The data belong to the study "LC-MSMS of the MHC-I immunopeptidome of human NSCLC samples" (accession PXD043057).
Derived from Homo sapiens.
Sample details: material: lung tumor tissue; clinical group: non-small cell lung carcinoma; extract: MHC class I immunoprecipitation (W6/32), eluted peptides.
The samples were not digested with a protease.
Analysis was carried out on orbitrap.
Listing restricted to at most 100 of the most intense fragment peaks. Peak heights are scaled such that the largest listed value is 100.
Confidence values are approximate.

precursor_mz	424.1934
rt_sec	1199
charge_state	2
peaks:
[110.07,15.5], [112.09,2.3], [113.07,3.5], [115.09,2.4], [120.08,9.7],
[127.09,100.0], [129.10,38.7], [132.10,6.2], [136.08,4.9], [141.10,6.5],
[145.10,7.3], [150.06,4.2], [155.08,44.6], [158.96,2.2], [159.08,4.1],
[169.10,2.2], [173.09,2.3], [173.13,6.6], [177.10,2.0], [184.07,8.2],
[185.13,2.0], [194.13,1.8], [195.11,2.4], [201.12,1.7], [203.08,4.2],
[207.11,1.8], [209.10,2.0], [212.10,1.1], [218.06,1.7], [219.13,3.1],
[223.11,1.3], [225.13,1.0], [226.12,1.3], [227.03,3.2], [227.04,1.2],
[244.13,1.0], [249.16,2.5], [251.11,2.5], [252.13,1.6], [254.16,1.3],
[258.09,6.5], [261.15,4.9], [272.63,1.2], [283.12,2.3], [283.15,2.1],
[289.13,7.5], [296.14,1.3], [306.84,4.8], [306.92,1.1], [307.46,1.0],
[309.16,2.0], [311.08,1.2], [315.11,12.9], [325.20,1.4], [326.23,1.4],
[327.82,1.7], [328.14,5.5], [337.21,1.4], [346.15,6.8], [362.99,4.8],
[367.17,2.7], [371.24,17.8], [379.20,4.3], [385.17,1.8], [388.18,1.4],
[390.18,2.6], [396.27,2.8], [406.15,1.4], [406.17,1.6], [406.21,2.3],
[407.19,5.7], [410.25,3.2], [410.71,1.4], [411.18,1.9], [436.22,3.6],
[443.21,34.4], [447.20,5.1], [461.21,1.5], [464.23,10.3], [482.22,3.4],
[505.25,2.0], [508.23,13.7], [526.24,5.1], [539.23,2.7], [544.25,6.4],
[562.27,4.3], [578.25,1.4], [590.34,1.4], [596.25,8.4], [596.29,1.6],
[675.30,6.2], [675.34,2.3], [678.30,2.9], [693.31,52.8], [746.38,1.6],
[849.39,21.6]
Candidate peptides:
#1 GPPGCGKTM 99%
Molecular formula: C34H58N10O11S2; Mass error: -0.6 ppm; Matched intensity: 50%; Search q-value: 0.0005; Protein: 26S proteasome regulatory subunit 6B (PSMC4, P43686); Residues: 206-214; Organism: Homo sapiens; Precursor neutral mass: 846.372 Da; Order not fixed by the main ion series: G1-P2
Explained peaks: 127.09 a(2); 150.06 y(1); 155.08 b(2); 218.06 internal GCG; 251.11 y(2); 252.13 b(3); 258.09 internal PGC; 289.13 internal CGK; 309.16 b(4); 315.11 internal PGCG; 346.15 internal GCGK; 379.20 y(3); 390.18 internal CGKT; 436.22 y(4); 443.21 internal PGCGK; 539.23 y(5); 544.25 internal PGCGKT; 578.25 y(6)-H2O; 596.25 y(6); 675.30 y(7)-H2O; 693.31 y(7)